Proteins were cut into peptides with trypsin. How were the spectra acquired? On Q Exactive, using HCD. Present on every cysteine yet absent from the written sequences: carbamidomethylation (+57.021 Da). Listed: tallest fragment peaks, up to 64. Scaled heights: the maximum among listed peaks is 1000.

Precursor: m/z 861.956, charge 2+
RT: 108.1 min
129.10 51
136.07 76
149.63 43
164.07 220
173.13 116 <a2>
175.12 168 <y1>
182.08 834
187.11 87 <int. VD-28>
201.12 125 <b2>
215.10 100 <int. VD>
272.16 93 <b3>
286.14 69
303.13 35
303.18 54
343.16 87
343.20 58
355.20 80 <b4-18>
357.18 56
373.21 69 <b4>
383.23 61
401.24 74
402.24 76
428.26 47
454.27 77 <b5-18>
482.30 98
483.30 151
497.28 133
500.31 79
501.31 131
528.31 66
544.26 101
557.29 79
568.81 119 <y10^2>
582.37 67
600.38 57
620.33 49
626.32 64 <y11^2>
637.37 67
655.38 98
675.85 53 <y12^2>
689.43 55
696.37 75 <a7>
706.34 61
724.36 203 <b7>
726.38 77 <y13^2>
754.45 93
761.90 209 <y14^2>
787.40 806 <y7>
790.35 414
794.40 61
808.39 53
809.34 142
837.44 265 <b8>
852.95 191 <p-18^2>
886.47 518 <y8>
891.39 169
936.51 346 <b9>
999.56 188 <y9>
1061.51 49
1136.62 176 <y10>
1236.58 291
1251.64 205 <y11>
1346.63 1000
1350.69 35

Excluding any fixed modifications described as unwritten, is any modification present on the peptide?
No.

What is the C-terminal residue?
R, arginine.

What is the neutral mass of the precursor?
M = (m/z − 1.00728) × 2 = 1721.897 Da.

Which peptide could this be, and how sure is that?
TVATVDHIVPTTNQAR
Assignment confidence: very high